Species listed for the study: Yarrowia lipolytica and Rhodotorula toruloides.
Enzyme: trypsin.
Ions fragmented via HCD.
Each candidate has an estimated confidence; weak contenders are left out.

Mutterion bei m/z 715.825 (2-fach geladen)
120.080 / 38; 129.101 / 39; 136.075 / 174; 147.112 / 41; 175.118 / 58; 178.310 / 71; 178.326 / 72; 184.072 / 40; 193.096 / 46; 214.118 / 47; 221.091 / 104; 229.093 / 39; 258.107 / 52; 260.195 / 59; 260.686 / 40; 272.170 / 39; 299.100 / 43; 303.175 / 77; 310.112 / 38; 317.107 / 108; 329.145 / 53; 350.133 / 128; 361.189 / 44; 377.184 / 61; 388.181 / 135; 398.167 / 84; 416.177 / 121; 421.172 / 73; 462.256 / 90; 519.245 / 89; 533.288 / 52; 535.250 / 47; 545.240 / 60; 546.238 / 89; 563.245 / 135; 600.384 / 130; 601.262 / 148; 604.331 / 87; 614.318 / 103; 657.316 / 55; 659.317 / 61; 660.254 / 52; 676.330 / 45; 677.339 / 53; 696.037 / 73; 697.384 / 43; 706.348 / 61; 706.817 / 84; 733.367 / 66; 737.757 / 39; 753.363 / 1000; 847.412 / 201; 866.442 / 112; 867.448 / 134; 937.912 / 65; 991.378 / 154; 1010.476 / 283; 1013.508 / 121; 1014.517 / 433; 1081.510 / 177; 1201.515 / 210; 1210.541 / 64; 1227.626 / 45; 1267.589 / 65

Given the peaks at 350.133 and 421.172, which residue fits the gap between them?
The gap amounts to 71.039; the matching residue is alanine (A) at residue mass 71.037.

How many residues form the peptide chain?
It has 13 residues.

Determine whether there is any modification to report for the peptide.
The answer is no.

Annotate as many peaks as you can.
147.112 y_1 | 260.195 y_2 | 462.256 y_4 | 533.288 y_5 | 604.331 y_6 | 733.367 y_7 | 847.412 y_8 | 1010.476 y_9 | 1081.510 y_10 | 1210.541 y_11 | 1267.589 y_12 | 221.091 b_2 | 350.133 b_3 | 421.172 b_4 | 129.101 y_1-18 | 193.096 a_2 | 706.817 parent-18(2+) | 258.107 internal GEA | 136.075 immonium Y

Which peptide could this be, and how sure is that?
YGEAYNEAASDIK [high]

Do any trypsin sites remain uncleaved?
No missed sites.

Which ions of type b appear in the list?
b2, b3 and b4.